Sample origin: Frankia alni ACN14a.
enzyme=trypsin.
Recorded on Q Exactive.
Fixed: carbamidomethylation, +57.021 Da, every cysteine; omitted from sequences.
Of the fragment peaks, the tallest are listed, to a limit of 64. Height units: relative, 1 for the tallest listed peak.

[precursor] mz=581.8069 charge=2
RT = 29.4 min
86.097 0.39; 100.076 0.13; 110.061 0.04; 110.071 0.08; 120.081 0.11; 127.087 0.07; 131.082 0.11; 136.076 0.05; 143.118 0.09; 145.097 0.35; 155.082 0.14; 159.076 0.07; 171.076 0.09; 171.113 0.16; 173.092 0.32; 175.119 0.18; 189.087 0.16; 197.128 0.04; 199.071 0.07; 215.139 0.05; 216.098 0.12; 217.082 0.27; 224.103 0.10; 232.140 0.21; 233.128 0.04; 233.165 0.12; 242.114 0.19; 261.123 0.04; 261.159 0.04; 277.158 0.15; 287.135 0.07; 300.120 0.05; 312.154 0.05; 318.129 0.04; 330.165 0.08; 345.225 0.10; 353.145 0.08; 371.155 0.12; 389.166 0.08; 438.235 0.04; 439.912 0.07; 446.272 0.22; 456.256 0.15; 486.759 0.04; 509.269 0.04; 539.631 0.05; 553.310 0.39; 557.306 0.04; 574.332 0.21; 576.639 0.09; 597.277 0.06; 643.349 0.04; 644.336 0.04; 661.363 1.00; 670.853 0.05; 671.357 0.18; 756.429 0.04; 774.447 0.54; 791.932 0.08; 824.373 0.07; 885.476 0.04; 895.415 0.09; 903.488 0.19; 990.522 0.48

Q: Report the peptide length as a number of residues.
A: The peptide is 11 residues long.

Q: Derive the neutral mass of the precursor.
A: M = (m/z − 1.00728) × 2 = 1161.599 Da.

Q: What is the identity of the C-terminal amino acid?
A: The residue is arginine (R).

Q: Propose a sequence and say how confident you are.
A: ATSELSQTLGR
Est. probability: 0.99

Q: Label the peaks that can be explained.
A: 175.119 y1, 232.140 y2, 345.225 y3, 446.272 y4, 574.332 y5, 661.363 y6, 774.447 y7, 903.488 y8, 990.522 y9, 173.092 b2, 389.166 b4, 557.306 y5-NH3, 643.349 y6-H2O, 644.336 y6-NH3, 756.429 y7-H2O, 885.476 y8-H2O, 486.759 y9-H2O^2, 155.082 b2-H2O, 242.114 b3-H2O, 371.155 b4-H2O, 145.097 a2, 171.076 int. TS-H2O, 189.087 int. TS, 197.128 int. TL-H2O, 199.071 int. SE-H2O, 215.139 int. TL, 216.098 int. SQ, 217.082 int. SE, 300.120 int. TSE-H2O, 312.154 int. SEL-H2O, 318.129 int. TSE, 330.165 int. SEL, 86.097 imm(L/I)
Looks chimeric with: VAVAAEDAGFSK/2 at m/z 582.80, with 171.113 b2, 438.235 y4, 509.269 y5, 824.373 y8, 895.415 y9